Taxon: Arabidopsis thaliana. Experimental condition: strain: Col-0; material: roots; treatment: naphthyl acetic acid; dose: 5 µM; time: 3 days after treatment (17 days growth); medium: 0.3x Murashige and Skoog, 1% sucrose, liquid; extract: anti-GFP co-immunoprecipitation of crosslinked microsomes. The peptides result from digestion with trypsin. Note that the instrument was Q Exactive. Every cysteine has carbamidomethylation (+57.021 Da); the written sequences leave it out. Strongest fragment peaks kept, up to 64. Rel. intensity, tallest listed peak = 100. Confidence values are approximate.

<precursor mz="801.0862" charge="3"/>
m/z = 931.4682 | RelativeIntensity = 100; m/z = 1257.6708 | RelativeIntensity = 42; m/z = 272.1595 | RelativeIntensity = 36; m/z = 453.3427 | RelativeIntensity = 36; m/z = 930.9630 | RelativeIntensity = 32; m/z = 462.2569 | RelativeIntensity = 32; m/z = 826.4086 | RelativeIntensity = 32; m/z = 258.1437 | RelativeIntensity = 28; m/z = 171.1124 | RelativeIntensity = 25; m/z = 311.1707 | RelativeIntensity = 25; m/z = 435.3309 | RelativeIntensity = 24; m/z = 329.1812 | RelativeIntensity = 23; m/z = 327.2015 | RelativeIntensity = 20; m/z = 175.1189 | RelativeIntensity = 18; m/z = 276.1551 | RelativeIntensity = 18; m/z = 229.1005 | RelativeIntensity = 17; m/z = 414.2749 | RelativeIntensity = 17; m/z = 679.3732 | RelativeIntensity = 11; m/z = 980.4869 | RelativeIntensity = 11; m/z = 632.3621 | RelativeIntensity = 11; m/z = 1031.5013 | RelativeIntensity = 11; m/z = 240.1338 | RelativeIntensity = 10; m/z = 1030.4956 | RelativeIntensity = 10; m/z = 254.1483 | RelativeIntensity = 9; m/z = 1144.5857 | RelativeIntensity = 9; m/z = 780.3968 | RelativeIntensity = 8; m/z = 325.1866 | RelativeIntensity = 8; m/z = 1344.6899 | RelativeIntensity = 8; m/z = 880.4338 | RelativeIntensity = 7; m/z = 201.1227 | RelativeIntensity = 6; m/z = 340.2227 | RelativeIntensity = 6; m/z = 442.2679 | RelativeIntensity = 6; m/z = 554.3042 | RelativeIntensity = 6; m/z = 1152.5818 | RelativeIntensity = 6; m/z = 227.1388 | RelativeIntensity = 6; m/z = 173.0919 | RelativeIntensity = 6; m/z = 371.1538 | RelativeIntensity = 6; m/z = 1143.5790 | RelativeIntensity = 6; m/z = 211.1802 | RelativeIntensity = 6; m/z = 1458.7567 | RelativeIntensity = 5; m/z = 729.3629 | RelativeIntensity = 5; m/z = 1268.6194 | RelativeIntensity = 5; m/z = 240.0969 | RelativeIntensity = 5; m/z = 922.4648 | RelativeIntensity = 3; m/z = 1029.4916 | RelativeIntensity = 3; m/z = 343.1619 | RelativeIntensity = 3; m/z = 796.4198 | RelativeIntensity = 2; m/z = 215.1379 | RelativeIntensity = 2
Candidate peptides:
* GITGLVTAETNSPTKPSDAVSVEK [secure]
Modified residues: none; Calculated mass: 2400.2384 Da; Explained intensity: 66%; Bonds covered: 14 of 23; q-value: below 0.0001
Annotated peaks: {"y9": 931.4682, "y12": 1257.6708, "b3": 272.1595, "y18^2": 930.9630, "y4": 462.2569, "y2-H2O": 258.1437, "b2": 171.1124, "b4-H2O": 311.1707, "b4": 329.1812, "int. PTK": 327.2015, "y2": 276.1551, "y19^2": 980.4869, "y6": 632.3621, "b3-H2O": 254.1483, "b12": 1144.5857, "y15^2": 780.3968, "y13": 1344.6899, "y17^2": 880.4338, "int. VT": 201.1227, "b5": 442.2679, "int. TA": 173.0919, "int. PSDA": 371.1538, "y11-NH3": 1143.5790, "y14": 1458.7567, "y18-NH3^2": 922.4648, "int. IT": 215.1379}